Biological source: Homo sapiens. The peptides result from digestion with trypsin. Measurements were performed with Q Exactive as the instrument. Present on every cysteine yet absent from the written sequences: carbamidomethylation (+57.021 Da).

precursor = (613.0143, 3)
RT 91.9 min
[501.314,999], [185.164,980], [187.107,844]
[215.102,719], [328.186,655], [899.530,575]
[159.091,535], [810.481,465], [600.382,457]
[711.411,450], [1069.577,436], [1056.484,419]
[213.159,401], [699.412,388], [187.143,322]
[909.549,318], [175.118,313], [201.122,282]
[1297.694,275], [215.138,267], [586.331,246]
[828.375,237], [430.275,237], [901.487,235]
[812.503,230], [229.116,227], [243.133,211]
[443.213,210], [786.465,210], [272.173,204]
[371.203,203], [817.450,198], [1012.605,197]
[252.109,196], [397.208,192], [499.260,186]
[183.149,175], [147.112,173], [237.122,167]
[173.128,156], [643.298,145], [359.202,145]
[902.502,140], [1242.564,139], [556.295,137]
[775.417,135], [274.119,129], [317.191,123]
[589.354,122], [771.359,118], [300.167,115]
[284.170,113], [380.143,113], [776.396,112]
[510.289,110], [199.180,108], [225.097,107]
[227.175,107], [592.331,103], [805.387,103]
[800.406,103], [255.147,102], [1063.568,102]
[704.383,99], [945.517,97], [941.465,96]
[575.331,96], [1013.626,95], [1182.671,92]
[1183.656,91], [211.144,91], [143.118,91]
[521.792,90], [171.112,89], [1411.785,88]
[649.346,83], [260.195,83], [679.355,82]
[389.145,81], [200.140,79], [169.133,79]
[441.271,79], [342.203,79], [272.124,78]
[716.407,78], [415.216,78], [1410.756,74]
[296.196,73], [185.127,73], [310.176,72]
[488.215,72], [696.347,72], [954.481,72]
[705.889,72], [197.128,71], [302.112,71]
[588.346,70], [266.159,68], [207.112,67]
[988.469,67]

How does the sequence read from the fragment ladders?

The precursor at m/z 613.0143, charge 3+, has a neutral mass of 1836.021 Da.

Stepping through the y ions from the C-terminus, beginning from water plus a proton (19.018):
y1 147.112: +128.094 = K
y2 284.170: +137.058 = H
y3 371.203: +87.033 = S
y4 499.260: +128.057 = Q
y6 711.411: +212.151 = possibly L/I + V
y7 810.481: +99.070 = V
y8 909.549: +99.068 = V
y9 1069.577: +160.028 = C(+57.02)
y10 1182.671: +113.094 = L/I
y11 1297.694: +115.023 = D
Final y -> MH+: 539.33 = residues not identified by this step

The b-ion series, read from the N-terminus, with a start of 1.007 (one proton):
b2 213.159: +212.152 = possibly L/I + V
b3 328.186: +115.027 = D

Between the cleavages of b 328.186 and y 1297.694, by the precursor mass: 212.16 = possibly L/I + V

Together the steps give [gap 212.152]D[gap 212.16]DLCVV[gap 212.151]QSHK, with each open stretch written as its mass. Mass does not tell L from I, so L stands for either.

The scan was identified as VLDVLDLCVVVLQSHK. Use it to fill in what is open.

212.152 Da is VL, whose residues add up to 212.152.
212.16 Da is VL, whose residues add up to 212.152.
212.151 Da is VL, whose residues add up to 212.152.
Peptide mass: 1836.018 Da (calculated).

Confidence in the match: 0.99
Peak annotations: {"y1": 147.112, "a2": 185.164, "b2": 213.159, "y2-H2O": 266.159, "y2": 284.170, "b3-H2O": 310.176, "b3": 328.186, "int LDL": 342.203, "y3": 371.203, "int DLC": 389.145, "int LDVL": 441.271, "int DVLD": 443.213, "int DLCV": 488.215, "y4": 499.260, "y11^2": 649.346, "y12^2": 705.889, "y6": 711.411, "y7": 810.481, "y8": 909.549, "y9": 1069.577, "y10": 1182.671, "y11": 1297.694}